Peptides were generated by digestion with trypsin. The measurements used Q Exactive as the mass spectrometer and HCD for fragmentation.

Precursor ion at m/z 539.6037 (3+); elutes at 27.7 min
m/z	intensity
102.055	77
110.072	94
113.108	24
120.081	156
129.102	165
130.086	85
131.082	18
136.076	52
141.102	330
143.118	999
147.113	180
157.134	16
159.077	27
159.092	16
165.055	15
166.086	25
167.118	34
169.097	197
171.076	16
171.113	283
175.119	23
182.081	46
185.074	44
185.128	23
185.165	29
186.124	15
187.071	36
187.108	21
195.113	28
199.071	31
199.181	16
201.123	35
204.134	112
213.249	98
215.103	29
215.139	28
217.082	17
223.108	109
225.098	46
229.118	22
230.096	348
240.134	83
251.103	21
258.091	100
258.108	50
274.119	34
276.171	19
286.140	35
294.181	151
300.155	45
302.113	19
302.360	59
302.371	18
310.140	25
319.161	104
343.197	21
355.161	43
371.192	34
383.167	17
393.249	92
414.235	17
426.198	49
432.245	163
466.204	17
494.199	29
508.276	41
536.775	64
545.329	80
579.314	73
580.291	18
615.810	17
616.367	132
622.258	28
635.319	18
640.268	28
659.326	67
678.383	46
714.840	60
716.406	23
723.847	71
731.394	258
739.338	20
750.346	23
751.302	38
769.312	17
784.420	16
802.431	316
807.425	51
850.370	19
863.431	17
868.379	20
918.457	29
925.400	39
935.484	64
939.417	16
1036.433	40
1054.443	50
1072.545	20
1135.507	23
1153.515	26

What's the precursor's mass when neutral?
The value is 1615.789 Da, the product of (m/z − 1.00728) and 3.

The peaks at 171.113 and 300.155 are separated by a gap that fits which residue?
They sit 129.042 apart, and that matches glutamate (E) (residue mass 129.043).

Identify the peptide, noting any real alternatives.
GLESASHQEVADVFK
Probability correct: 99%

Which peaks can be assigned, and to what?
147.113 is y1; 294.181 is y2; 393.249 is y3; 508.276 is y4; 579.314 is y5; 678.383 is y6; 807.425 is y7; 935.484 is y8; 1072.545 is y9; 536.775 is y9^2; 580.291 is y10^2; 615.810 is y11^2; 659.326 is y12^2; 723.847 is y13^2; 171.113 is b2; 300.155 is b3; 939.417 is b9; 129.102 is y1-18; 130.086 is y1-17; 276.171 is y2-18; 918.457 is y8-17; 714.840 is y13-18^2; 143.118 is a2; 286.140 is internal-VAD; 383.167 is internal-SASH; 102.055 is immonium E; 110.072 is immonium H; 120.081 is immonium F

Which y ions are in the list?
y1, y2, y3, y4, y5, y6, y7, y8, y9, y10, y11, y12 and y13.

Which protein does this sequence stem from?
C-type cytochrome (O6C86_05730, A0AAP3HCW3), residues 282 to 296; it is shared, with other genes numbering 4.

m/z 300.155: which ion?
m/z 300.155 = b3; the first 3 residues (GLE), charge 1+.